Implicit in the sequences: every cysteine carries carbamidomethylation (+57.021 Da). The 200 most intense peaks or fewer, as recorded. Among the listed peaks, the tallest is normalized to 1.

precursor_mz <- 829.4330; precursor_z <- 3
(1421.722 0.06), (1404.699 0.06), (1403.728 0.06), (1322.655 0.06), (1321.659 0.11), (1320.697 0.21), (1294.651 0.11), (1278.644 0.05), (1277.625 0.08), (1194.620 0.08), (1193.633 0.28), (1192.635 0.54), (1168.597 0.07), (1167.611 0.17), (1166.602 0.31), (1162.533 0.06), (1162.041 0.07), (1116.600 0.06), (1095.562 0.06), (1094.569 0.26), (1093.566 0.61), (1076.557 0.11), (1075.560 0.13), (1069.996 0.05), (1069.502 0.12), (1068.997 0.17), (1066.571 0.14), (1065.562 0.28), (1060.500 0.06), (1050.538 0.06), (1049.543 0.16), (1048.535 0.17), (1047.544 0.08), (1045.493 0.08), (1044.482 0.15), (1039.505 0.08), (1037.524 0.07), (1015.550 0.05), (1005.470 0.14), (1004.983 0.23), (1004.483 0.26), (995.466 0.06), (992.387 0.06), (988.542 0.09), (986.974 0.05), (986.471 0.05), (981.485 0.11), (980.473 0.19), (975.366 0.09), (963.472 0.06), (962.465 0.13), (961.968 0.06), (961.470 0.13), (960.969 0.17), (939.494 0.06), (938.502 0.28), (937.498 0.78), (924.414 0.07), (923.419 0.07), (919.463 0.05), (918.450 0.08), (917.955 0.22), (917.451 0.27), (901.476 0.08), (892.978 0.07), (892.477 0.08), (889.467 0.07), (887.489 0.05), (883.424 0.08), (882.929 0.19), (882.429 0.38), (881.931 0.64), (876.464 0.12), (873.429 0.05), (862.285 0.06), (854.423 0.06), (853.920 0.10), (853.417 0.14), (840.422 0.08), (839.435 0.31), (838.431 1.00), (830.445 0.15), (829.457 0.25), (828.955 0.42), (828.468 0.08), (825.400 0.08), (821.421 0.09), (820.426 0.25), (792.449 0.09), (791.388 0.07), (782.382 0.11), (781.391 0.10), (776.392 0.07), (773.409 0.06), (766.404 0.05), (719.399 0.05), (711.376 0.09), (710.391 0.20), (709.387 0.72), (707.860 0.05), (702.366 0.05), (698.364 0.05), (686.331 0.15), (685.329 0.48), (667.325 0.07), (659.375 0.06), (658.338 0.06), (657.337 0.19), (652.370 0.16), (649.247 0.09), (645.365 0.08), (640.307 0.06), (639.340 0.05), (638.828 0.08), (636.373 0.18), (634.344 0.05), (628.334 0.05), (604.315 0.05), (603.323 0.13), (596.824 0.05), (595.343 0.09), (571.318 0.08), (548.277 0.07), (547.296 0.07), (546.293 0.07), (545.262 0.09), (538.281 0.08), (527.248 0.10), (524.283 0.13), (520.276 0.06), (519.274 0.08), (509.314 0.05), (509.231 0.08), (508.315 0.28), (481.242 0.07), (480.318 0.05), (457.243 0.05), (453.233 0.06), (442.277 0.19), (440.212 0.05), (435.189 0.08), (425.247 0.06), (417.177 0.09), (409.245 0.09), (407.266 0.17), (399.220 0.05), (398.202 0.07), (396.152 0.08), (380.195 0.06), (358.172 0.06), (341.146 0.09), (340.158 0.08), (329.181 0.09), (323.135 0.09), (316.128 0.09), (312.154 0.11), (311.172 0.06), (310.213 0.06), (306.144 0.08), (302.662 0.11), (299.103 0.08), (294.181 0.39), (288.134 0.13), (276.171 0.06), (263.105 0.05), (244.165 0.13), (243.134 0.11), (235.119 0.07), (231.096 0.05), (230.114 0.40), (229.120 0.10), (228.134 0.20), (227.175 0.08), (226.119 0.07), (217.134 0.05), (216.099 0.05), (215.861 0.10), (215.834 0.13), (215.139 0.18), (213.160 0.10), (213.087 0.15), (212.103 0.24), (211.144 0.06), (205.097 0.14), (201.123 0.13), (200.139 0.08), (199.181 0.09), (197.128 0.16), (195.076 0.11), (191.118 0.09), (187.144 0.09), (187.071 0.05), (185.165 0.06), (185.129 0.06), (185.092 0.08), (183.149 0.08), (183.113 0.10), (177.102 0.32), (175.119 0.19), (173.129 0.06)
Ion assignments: 294.181 is y2 +FK; 407.266 is y3 +L; 508.315 is y4 +T; 595.343 is y5 +S; 652.370 is y6 +G; 709.387 is y7 +G; 838.431 is y8 +E; 937.498 is y9 +V; 1065.562 is y10 +Q; 1166.602 is y11 +T; 1294.651 is y12 +Q; 901.476 is y17++; 205.097 is b2 +GF; 306.144 is b3 +T; 435.189 is b4 +E; 548.277 is b5 +I; 685.329 is b6 +H; 782.382 is b7 +P; 980.473 is b9 +PT; 1093.566 is b10 +L; 547.296 is b10++; 1192.635 is b11 +V; 596.824 is b11++; 1320.697 is b12 +Q; 711.376 is b13++ +T; 889.467 is b16++ +QVE; 276.171 is y2-H2O; 820.426 is y8-H2O; 1047.544 is y10-H2O; 1048.535 is y10-NH3; 524.283 is y10-H2O++; 1277.625 is y12-NH3; 638.828 is y12-H2O++; 892.477 is y17-H2O++; 288.134 is b3-H2O; 417.177 is b4-H2O; 667.325 is b6-H2O; 962.465 is b9-H2O; 1075.560 is b10-H2O; 538.281 is b10-H2O++; 1403.728 is b13-H2O; 1404.699 is b13-NH3; 702.366 is b13-H2O++; 766.404 is b14-H2O++; 177.102 is a2; 520.276 is a5; 657.337 is a6; 185.165 is internal LV-CO; 187.071 is internal EG; 187.144 is internal TL-CO; 197.128 is internal TL-H2O; 200.139 is internal VQ-CO; 201.123 is internal VE-CO; 212.103 is internal QT-H2O; 213.087 is internal TE-H2O; 213.160 is internal LV; 215.139 is internal TL; 228.134 is internal VQ; 229.120 is internal VE; 230.114 is internal QT; 231.096 is internal TE; 235.119 is internal HP; 243.134 is internal EI; 311.172 is internal VQT-H2O; 329.181 is internal VQT; 358.172 is internal QTQ; 380.195 is internal EIH; 409.245 is internal PPTL; 457.243 is internal VQTQ; 481.242 is internal TEIH; 636.373 is internal PPTLVQ; 509.314 is y4 isotope; 658.338 is a6 isotope; 686.331 is b6 isotope; 710.391 is y7 isotope; 839.435 is y8 isotope; 892.978 is y17-H2O++ isotope; 938.502 is y9 isotope; 963.472 is b9-H2O isotope; 981.485 is b9 isotope; 1049.543 is y10-NH3 isotope; 1050.538 is y10-NH3 2nd isotope; 1066.571 is y10 isotope; 1076.557 is b10-H2O isotope; 1094.569 is b10 isotope; 1167.611 is y11 isotope; 1193.633 is b11 isotope
Plausible peptides:
1. GFTEIHPPTLVQTQVEGGSTLFK: 99%
Mods: none
Chemical formula: C113H176N28O35
Error: -3.3 ppm
Matched intensity: 57%
Cleavages seen: 19 of 22
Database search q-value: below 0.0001
Residues the ladder does not order: G1-F2, P8-T9, F22-K23

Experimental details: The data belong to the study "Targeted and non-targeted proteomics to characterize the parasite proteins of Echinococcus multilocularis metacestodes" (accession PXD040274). The sample analysed here came from Echinococcus multilocularis. Recorded for this sample: material: metacestode vesicle tissue; method: nanoLC C18, Q Exactive, data-dependent label-free. Proteolysis: trypsin. Fragmented by HCD.